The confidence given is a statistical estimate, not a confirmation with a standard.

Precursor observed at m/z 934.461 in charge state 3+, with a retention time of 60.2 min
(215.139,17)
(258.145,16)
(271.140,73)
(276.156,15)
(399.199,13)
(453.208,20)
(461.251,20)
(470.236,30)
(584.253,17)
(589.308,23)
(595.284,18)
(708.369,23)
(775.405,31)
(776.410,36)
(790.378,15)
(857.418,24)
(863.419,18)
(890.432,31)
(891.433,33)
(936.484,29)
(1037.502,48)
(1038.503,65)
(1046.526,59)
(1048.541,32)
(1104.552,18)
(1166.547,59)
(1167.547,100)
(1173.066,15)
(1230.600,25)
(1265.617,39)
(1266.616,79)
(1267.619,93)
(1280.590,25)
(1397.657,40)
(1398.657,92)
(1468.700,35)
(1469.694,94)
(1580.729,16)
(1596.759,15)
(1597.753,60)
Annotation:
m/z 276.156: y_2 +EK
m/z 1037.502: y_8
m/z 1280.590: y_10 +DQ
m/z 215.139: b_2 +TI
m/z 595.284: b_5 +QDH
m/z 708.369: b_6 +L
m/z 258.145: y_2-H2O
m/z 1038.503: y_17-H2O++
Suggested sequence: TIQDHLLQVEESKDQMEKEMLEK 0.90
PTMs: none
Monoisotopic mass: 2800.3623 Da
Explained intensity: 15%
Cleavages seen: 6 of 22
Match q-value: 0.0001
Taxon: Mus musculus
Observed mass: 2800.361 Da
Likely co-fragmented peptide: NGVQAMVEFDSVQSAQR [z=2] - b_3 271.140, b_4 399.199, y_4 461.251, b_5 470.236, y_5 589.308, y_7 775.405, y_8 890.432, y_10 1166.547, y_11 1265.617

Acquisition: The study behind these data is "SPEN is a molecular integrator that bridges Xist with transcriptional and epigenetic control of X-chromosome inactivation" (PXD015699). The origin of the sample is Mus musculus. The sample: material: nuclear extract; extract: GFP-trap immunoprecipitate. Enzymatic digestion was performed using trypsin. How were the spectra acquired? On Q Exactive HF-X, using HCD.